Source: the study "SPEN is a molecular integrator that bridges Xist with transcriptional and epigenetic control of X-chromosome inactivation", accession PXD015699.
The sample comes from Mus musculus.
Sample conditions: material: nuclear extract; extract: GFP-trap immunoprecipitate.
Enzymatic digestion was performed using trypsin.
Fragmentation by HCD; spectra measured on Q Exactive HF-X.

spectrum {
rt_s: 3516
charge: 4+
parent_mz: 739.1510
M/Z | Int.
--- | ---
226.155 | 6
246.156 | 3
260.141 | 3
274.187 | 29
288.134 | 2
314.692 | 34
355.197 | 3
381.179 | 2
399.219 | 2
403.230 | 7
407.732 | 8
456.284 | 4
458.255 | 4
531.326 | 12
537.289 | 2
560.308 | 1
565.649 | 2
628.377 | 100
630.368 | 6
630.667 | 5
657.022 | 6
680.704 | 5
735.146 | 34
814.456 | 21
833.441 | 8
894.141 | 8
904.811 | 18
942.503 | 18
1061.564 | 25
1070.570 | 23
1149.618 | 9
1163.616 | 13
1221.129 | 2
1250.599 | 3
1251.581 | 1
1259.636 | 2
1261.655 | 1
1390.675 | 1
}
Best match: KIVDQIRPDRQTLMWSATWPKEVR
How sure: confident, 99%
Formula: C132H213N39O36S
Precursor error: -0.2 ppm
Matched intensity: 82%
Cleavages seen: 12 of 23
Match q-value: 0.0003
Residues whose order the peaks leave open: V3-D4, Q5-L13, S16-A17, V23-R24
Assignments:
* 226.16 = internal-PK
* 260.14 = internal-TW-CO
* 274.19 = y2+
* 288.13 = internal-TW
* 314.69 = y5++
* 355.20 = internal-PKE
* 399.22 = y6-NH3++
* 403.23 = y3+
* 407.73 = y6++
* 456.28 = b4+
* 458.26 = y7++
* 531.33 = y4+
* 537.29 = y9++
* 565.65 = b14+++
* 628.38 = y5+
* 814.46 = y6+
* 833.44 = y20+++
* 894.14 = b22+++
* 904.81 = y22+++
* 942.50 = y23+++
* 1061.56 = b18-H2O++
* 1070.57 = b18++
* 1163.62 = b19++
* 1259.64 = y10+
* 1390.68 = y11+